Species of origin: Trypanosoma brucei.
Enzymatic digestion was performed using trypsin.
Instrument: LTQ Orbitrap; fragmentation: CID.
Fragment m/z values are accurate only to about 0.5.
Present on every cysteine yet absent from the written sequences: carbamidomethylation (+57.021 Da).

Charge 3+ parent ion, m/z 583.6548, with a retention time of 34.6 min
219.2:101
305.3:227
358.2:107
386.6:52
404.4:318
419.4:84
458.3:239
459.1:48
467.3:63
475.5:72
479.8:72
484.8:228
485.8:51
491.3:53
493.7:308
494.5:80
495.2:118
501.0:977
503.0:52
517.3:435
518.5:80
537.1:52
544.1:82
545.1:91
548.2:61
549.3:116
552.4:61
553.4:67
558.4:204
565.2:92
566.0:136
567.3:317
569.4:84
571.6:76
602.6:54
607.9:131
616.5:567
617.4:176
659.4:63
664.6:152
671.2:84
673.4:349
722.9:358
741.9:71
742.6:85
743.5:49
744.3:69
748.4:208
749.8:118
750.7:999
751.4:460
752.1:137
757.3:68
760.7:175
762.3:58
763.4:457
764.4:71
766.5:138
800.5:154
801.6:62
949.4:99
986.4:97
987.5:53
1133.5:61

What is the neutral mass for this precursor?
1747.943 Da, found by subtracting 1.00728 from the m/z and multiplying the difference by 3.

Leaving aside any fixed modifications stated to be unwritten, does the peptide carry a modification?
No, none to report.

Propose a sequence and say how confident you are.
1) TQKAELEDAFVLVSAK, 99%

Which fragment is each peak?
616.5 -> y6 | 763.4 -> y7 | 517.3 -> y5 | 722.9 -> b13 2+ | 673.4 -> b12 2+ | 404.4 -> y4 | 567.3 -> b10 2+ | 493.7 -> b9 2+ | 458.3 -> b8 2+ | 305.3 -> y3 | 558.4 -> b5 | 617.4 -> y6 iso1 | 760.7 -> y14 2+ | 800.5 -> b7 | 664.6 -> b12-H2O 2+ | 766.5 -> b14 2+ | 358.2 -> b3 | 518.5 -> y5 iso1 | 475.5 -> y9 2+ | 764.4 -> y7 iso1 | 801.6 -> b7 iso1 | 1133.5 -> b10

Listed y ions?
y3, y4, y5, y6, y7, y9 and y14.

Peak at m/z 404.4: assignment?
Assignment for m/z 404.4: y4, i.e. the last 4 residues (VSAK), charge 1+.